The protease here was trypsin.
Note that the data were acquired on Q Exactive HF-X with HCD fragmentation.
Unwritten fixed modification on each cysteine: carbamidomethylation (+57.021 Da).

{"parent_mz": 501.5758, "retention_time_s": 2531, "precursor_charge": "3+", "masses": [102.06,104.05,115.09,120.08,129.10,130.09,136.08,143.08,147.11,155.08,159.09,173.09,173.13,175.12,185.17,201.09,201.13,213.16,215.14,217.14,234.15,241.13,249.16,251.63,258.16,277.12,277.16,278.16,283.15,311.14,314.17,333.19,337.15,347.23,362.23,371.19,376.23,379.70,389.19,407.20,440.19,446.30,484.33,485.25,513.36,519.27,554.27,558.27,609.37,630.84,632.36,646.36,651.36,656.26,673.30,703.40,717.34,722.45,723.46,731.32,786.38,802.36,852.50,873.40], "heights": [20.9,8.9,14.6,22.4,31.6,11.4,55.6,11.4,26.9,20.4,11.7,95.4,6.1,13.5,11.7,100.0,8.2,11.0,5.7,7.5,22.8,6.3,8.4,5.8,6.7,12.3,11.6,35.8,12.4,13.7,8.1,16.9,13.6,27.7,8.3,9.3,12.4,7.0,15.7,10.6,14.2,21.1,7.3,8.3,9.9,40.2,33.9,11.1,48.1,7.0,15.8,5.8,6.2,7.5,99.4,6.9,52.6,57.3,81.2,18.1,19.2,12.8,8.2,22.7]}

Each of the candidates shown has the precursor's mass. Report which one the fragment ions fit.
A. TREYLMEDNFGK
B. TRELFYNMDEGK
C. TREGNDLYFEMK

The answer is C.

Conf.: high
Fragment ions:
147.11  y1
278.16  y2
407.20  y3
554.27  y4
717.34  y5
258.16  b2
558.27  b5
673.30  b6
337.15  b6++
786.38  b7
129.10  y1-H2O
130.09  y1-NH3
389.19  y3-H2O
241.13  b2-NH3
440.19  internal YFE
102.06  E immonium
104.05  M immonium
120.08  F immonium
136.08  Y immonium
Likely also present: RAQEMDAAIWGTR [z=3] - y1 175.12, y3 333.19, b4 485.25, y4 519.27, y5 632.36, y6 703.40, b6 731.32, b7 802.36, b8 873.40